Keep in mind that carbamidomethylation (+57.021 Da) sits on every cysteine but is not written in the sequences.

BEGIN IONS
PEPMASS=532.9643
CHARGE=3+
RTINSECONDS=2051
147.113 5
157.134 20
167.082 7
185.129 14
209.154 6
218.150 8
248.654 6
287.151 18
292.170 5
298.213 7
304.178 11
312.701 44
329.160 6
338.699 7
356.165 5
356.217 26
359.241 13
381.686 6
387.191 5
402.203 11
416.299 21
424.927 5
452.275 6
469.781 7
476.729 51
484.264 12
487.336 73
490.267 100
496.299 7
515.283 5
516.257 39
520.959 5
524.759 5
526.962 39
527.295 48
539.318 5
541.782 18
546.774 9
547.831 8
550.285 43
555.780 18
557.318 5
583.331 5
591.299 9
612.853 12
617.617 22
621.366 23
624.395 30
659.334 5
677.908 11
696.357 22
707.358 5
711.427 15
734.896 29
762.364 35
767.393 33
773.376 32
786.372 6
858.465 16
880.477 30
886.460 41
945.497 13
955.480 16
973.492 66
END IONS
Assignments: 147.113: y_1 +K, 416.299: y_3 +LR, 487.336: y_4 +A, 624.395: y_5 +H, 312.701: y_5^2, 711.427: y_6 +S, 356.217: y_6^2, 469.781: y_9^2 +GGL, 547.831: y_10^2 +R, 621.366: y_11^2 +F, 677.908: y_12^2 +I, 452.275: y_12^3, 356.165: b_3 +(-17.03)-QMI, 659.334: b_5 +FR, 773.376: b_7 +GG, 387.191: b_7^2, 886.460: b_8 +L, 973.492: b_9 +S, 555.780: b_10^2 +H, 591.299: b_11^2 +A, 539.318: y_10-17^2, 612.853: y_11-17^2, 955.480: b_9-18, 546.774: b_10-18^2, 858.465: a_8, 945.497: a_9, 526.962: precursor-18^3, 527.295: precursor-17^3, 157.134: int(AL-28), 185.129: int(AL), 304.178: int(FR)
First choice: (-17.03)-QMIFRGGLSHALRK
Probability: 99%
Alternatives: -
Mods: cyclisation to pyroglutamate on the N-terminus; Formula: C71H117N23O17S; Theoretical neutral mass: 1595.8719 Da; Precursor mass error: -0.5 ppm; Intensity explained: 53%; Stretches of unproven order: Q1-M2, L12-R13

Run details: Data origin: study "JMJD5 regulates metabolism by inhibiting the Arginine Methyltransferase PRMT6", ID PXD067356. The study covers Homo sapiens and Mus musculus. Experimental condition: genotype: JMJD5 catalytically dead mutant. Proteins were proteolysed with trypsin. The instrument was Orbitrap Fusion Lumos, and the fragmentation method was HCD.